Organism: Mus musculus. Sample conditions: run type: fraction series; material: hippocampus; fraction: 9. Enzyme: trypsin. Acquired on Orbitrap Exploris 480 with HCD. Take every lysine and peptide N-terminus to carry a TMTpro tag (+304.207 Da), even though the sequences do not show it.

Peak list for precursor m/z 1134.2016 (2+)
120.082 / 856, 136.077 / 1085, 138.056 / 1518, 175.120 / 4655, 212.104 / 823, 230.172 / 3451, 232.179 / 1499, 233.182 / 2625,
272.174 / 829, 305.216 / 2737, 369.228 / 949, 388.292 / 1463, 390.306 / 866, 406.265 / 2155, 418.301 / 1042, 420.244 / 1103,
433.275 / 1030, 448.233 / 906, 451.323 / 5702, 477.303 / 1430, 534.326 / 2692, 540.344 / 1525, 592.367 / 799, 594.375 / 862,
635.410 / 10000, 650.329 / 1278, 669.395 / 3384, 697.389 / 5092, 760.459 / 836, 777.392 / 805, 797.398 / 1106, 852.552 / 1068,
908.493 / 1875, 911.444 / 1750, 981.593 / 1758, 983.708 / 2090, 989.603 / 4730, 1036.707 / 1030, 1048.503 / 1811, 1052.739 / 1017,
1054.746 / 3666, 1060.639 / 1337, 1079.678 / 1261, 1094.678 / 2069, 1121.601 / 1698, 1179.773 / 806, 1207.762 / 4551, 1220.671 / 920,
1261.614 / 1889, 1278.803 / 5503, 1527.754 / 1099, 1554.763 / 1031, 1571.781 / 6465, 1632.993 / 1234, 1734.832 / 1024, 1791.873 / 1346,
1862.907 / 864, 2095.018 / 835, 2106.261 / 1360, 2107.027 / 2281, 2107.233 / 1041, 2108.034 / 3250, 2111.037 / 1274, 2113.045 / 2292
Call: DKELLAPSGLPSK, very high
Elemental formula: C84[13C]21H178N18[15N]6O29; Mass error: +7.4 ppm; Intensity explained: 33%; From protein: Kinesin-like protein KIF21A (Kif21a, Q9QXL2); Residues: 1210-1222; Measured neutral mass: 2266.389 Da
Labelled peaks:
305.216  whole tag
420.244  b1
451.323  y1
635.410  y3
760.459  b9^2
852.552  b2
981.593  b3
989.603  y7
1060.639  y8
1094.678  b4
1179.773  a5
1207.762  b5
1278.803  b6
1632.993  b10